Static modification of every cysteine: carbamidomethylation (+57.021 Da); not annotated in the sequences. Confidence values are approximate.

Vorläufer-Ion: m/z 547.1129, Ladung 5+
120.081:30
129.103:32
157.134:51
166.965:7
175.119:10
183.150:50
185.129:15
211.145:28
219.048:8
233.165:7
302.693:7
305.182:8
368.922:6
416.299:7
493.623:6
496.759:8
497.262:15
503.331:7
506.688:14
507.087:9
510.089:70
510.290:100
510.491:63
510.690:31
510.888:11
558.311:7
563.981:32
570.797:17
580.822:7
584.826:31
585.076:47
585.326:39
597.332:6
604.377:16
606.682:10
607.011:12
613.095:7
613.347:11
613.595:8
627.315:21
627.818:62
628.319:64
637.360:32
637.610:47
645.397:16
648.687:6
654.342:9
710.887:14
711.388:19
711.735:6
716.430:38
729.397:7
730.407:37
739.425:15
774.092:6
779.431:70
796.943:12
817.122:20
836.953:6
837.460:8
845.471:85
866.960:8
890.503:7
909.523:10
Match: AIPLFGNSLKPDSLRFQLETSLKR with an M+1 precursor, 90%
Chemical formula: C124H204N34O35
Matched intensity: 49%
Source protein: Aldo-keto reductase family 7 member A3 (AKR7A3, O95154)
Protein positions: 78-101
Organism: Homo sapiens
Neutral mass: 2730.528 Da (M+1 peak)
Peak assignments: 120.081 = Imm-F; 157.134 = a2; 175.119 = y1; 185.129 = b2; 302.693 = y5++; 416.299 = y3; 503.331 = y4; 510.089 = y22^5; 510.290 = y22^5 iso1; 510.491 = y22^5 iso2; 510.690 = y22^5 iso3; 563.981 = y14+++; 604.377 = y5; 606.682 = y15+++; 607.011 = y15+++ iso1; 730.407 = y19+++; 739.425 = y12++; 779.431 = y20+++; 796.943 = y13++; 817.122 = y21+++; 836.953 = y14-NH3++; 837.460 = y14-NH3++ iso1; 845.471 = y14++; 909.523 = y15++

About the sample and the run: The sample material stems from Homo sapiens. Digestion protease: trypsin. Fragmentation by HCD.